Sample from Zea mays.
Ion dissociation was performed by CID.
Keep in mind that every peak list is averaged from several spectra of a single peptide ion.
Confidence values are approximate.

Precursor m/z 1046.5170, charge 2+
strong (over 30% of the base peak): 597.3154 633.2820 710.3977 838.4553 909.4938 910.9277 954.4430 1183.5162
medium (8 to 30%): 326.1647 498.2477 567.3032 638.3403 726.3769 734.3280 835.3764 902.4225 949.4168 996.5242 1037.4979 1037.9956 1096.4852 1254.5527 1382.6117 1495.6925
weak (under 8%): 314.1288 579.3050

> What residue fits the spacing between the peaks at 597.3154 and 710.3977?
That is a gap of 113.0823, so it matches leucine or isoleucine (L/I) (residue mass 113.0841).

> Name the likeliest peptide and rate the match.
AISPEVLQASFNTTPEMEK 99%

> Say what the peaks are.
m/z 633.2820: y5
m/z 910.9277: y16++
m/z 597.3154: b6
m/z 710.3977: b7
m/z 954.4430: y17++
m/z 838.4553: b8
m/z 909.4938: b9
m/z 1183.5162: y10
m/z 1254.5527: y11
m/z 1037.9956: precursor-NH3++
m/z 949.4168: y8
m/z 734.3280: y6
m/z 835.3764: y7
m/z 1382.6117: y12
m/z 498.2477: b5
m/z 1037.4979: precursor-H2O++
m/z 1096.4852: y9
m/z 326.1647: internal PEV
m/z 1495.6925: y13
m/z 567.3032: internal PEVLQ
m/z 996.5242: b10
m/z 902.4225: y16-NH3++
m/z 638.3403: internal PEVLQA
m/z 579.3050: b6-H2O
m/z 314.1288: internal SPE

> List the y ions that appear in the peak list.
y5, y6, y7, y8, y9, y10, y11, y12, y13, y16 and y17.

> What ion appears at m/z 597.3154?
You are looking at b6 at m/z 597.3154, which corresponds to the first 6 residues (AISPEV), charge 1+.

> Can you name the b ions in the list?
b5, b6, b7, b8, b9 and b10.